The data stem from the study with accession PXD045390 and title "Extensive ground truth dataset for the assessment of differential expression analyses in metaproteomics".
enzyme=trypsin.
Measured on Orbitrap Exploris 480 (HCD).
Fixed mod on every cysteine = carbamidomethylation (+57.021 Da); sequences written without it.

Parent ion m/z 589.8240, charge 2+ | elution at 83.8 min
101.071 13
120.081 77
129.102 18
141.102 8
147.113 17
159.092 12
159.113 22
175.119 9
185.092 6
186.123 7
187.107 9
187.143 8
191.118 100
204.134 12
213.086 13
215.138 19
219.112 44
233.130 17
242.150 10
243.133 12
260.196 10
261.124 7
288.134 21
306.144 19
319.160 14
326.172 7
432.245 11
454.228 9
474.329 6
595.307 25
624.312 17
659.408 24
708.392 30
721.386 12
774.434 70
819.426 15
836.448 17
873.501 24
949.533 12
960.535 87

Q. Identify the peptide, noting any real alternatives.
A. AFSVDGQTILK
ID confidence: 0.99

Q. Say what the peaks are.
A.
* 191.118 = a2+
* 960.535 = y9+
* 120.081 = imm(F)
* 774.434 = y7+
* 219.112 = b2+
* 659.408 = y6+
* 873.501 = y8+
* 159.113 = int SV-CO
* 288.134 = b3-H2O+
* 306.144 = b3+
* 215.138 = int TI
* 129.102 = y1-H2O+
* 147.113 = y1+
* 101.071 = imm(Q)
* 260.196 = y2+
* 187.107 = int SV
* 187.143 = int TI-CO
* 474.329 = y4+
Looks chimeric with: ETLQLYLDGK (2+), giving y2+ 204.134, y3+ 319.160, y4+ 432.245, y5+ 595.307, y6+ 708.392, y7+ 836.448, y8+ 949.533